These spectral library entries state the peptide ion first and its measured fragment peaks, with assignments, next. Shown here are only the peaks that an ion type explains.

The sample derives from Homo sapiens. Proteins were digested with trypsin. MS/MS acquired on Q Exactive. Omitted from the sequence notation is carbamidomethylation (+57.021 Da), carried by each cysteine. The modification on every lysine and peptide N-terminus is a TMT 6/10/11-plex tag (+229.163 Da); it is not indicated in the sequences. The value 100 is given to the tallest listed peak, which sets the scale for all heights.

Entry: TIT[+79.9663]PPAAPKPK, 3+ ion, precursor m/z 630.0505
230.171 29 intact tag
303.224 2 a1
331.219 9 b1
337.189 4 int. PPAA
376.278 7 y1
444.304 6 b2
455.318 3 y2-H2O
464.326 32 y4++
473.332 21 y2
499.843 13 y5++
527.342 74 b3-H3PO4
535.361 5 y6++
583.889 21 y7++
597.395 48 precursor-H3PO4+++
632.416 100 y8++
673.930 6 y9-H3PO4++
927.642 13 y4
How sure: 0.99

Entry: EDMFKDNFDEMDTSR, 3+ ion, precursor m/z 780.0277
120.081 8 imm. F
158.092 9 y1-NH3
175.119 31 y1
230.170 47 intact tag
359.210 12 b1
363.197 82 y3
474.238 48 b2
609.265 14 y5
612.818 91 b6++
669.841 29 b7++
738.304 46 y6
800.886 90 b9++
865.406 39 b10++
988.440 100 b12++
1114.440 32 y9
How sure: 0.99